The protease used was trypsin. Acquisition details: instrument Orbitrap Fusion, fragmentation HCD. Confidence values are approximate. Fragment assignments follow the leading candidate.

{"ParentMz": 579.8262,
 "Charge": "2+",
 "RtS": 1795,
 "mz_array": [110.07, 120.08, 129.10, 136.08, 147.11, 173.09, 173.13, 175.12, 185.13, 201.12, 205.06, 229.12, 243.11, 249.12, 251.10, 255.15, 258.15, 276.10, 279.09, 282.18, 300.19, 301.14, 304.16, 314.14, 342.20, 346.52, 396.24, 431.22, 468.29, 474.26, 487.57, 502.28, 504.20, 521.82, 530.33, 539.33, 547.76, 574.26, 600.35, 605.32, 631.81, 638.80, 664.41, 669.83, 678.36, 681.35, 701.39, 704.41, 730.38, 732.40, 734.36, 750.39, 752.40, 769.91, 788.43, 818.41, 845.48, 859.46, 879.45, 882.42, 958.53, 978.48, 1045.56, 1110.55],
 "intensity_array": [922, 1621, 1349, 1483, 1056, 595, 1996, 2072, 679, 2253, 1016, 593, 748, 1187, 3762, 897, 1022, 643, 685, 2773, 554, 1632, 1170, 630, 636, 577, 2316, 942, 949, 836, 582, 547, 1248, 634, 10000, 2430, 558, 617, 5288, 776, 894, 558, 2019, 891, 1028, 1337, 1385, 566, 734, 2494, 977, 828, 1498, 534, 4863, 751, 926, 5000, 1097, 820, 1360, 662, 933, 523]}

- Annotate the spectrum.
  175.12 [y(1)+ +R]; 600.35 [y(5)+]; 701.39 [y(6)+ +T]; 788.43 [y(7)+ +S]; 859.46 [y(8)+ +A]; 958.53 [y(9)+ +V]; 1045.56 [y(10)+ +S]; 201.12 [b(2)+ +LS]; 300.19 [b(3)+ +V]; 342.20 [y(6)-H2O++]; 282.18 [b(3)-H2O+]; 173.13 [a(2)+]; 258.15 [internal SVA]

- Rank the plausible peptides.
  LSVASTPISQR
Match probability: 99%
Could also be: none found
Looks chimeric with: M[Oxidation]GAGM[Oxidation]GFGLER (2+, m/z 579.26): 205.06 [b(2)+]; 276.10 [b(3)+]; 304.16 [y(2)+]; 474.26 [y(4)+]; 678.36 [y(6)+]; 882.42 [y(8)+]